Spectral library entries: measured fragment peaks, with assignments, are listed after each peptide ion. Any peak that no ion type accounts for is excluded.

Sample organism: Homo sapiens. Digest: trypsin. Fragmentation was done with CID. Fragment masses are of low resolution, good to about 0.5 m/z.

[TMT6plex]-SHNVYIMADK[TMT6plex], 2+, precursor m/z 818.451
BEGIN PEAKS
1261.71 | 34 [b9 isotope]
1260.69 | 100 [b9]
1182.79 | 20 [y8]
1074.52 | 12 [b7]
1068.72 | 13 [y7]
970.41 | 19 [y6 isotope]
969.54 | 41 [y6]
943.55 | 23 [b6]
830.49 | 29 [b5]
809.17 | 83 [precursor-H2O²⁺]
806.56 | 18 [y5]
693.45 | 37 [y4]
667.41 | 33 [b4]
639.46 | 10 [a4]
568.42 | 12 [b3]
491.26 | 12 [y2]
376.41 | 48 [y1]
END PEAKS
Match probability: 99%

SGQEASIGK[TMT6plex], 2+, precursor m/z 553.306
BEGIN PEAKS
704.51 | 15 [y5]
673.28 | 40 [b7]
655.25 | 54 [b7-H2O]
634.49 | 7 [y4 isotope]
633.42 | 37 [y4]
546.51 | 24 [y3]
544.48 | 99 [precursor-H2O²⁺]
542.17 | 20 [b6-H2O]
529.38 | 11 [y3-NH3]
474.27 | 7 [b5 isotope]
473.20 | 24 [b5]
434.29 | 21 [y2 isotope]
433.35 | 100 [y2]
376.44 | 28 [y1]
END PEAKS
Match probability: 99%

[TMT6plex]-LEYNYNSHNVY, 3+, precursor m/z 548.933
BEGIN PEAKS
896.46 | 1 [y7]
750.30 | 2 [b4 isotope]
749.35 | 4 [b4]
732.56 | 100 [b10²⁺]
682.93 | 3 [b9²⁺]
619.34 | 1 [y5]
456.96 | 4 [b5²⁺]
182.10 | 7 [y1]
END PEAKS
Match probability: 99%

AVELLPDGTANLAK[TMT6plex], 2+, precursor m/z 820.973
BEGIN PEAKS
1266.75 | 3 [b13 isotope]
1265.75 | 5 [b13]
1229.76 | 2 [y10 isotope]
1228.83 | 3 [y10]
1195.81 | 2 [b12 isotope]
1194.71 | 4 [b12]
1116.64 | 35 [y9 isotope]
1115.64 | 100 [y9]
1097.69 | 3 [y9-H2O]
1081.61 | 1 [b11]
967.55 | 2 [b10]
949.55 | 1 [b10-H2O]
904.55 | 1 [y7 isotope]
903.58 | 4 [y7]
896.54 | 3 [b9]
785.54 | 2 [y13²⁺]
745.46 | 3 [y5]
674.44 | 3 [y4]
671.50 | 3 [y11²⁺]
614.88 | 5 [y10²⁺]
560.44 | 2 [y3]
558.33 | 7 [y9²⁺]
527.37 | 3 [b5 isotope]
526.36 | 23 [b5]
498.35 | 6 [a5]
447.42 | 4 [y2]
414.26 | 1 [b4 isotope]
413.28 | 9 [b4]
376.34 | 4 [y1]
END PEAKS
Match probability: 99%

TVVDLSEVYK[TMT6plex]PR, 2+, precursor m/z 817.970
BEGIN PEAKS
1435.90 | 5 [y10 isotope]
1434.87 | 9 [y10]
1364.85 | 10 [b10 isotope]
1363.86 | 16 [b10]
1336.81 | 9 [y9 isotope]
1335.82 | 14 [y9]
1221.74 | 3 [y8 isotope]
1220.74 | 8 [y8]
1108.67 | 16 [y7 isotope]
1107.67 | 42 [y7]
1090.66 | 3 [y7-NH3]
1021.68 | 6 [y6 isotope]
1020.66 | 19 [y6]
892.56 | 8 [y5 isotope]
891.57 | 23 [y5]
825.44 | 2 [b8-H2O]
808.83 | 11 [precursor-H2O²⁺]
793.54 | 9 [y4 isotope]
792.54 | 29 [y4]
775.51 | 4 [y4-NH3]
767.52 | 3 [y11²⁺]
726.38 | 4 [b7-H2O]
718.05 | 43 [y10²⁺]
668.55 | 12 [y9²⁺]
630.38 | 3 [y3 isotope]
629.46 | 14 [y3]
611.01 | 100 [y8²⁺]
554.34 | 4 [y7²⁺]
415.34 | 4 [b4]
END PEAKS
Match probability: 99%